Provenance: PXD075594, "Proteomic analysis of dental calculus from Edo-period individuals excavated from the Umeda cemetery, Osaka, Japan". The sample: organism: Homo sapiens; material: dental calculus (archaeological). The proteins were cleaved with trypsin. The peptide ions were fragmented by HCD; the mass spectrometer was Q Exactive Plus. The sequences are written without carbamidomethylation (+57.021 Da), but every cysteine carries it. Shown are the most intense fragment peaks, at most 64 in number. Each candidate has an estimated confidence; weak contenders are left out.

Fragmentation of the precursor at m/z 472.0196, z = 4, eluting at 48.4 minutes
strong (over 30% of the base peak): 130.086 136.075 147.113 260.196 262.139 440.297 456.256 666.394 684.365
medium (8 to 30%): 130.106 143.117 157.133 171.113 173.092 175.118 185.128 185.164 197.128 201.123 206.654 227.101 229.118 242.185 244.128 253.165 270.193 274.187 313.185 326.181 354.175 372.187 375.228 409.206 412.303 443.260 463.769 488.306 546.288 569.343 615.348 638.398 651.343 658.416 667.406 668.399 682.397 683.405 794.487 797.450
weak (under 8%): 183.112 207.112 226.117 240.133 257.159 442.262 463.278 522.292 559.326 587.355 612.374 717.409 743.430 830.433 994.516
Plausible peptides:
1. LRVAPEKPSKQELFN(+0.98)K	0.99
Chemical formula: C85H141N23O25
Calculated mass: 1884.0469 Da
Precursor mass error: +1.3 ppm
Explained intensity: 36%
Bond coverage: 10 of 15
Measured neutral mass: 1884.049 Da
Residues the ladder does not order: L1-R2, V3-A4, P5-E6, S9-Q11
Peaks accounted for: 147.113 -> y1, 666.394 -> b6, 130.086 -> y1-NH3, 440.297 -> b4, 262.139 -> y2, 638.398 -> a6, 546.288 -> y9++, 794.487 -> b7, 409.206 -> y3, 244.128 -> y2-H2O, 270.193 -> b2, 313.185 -> internal KPS, 682.397 -> b12++, 253.165 -> b2-NH3, 651.343 -> y5, 412.303 -> a4, 994.516 -> y8, 522.292 -> y4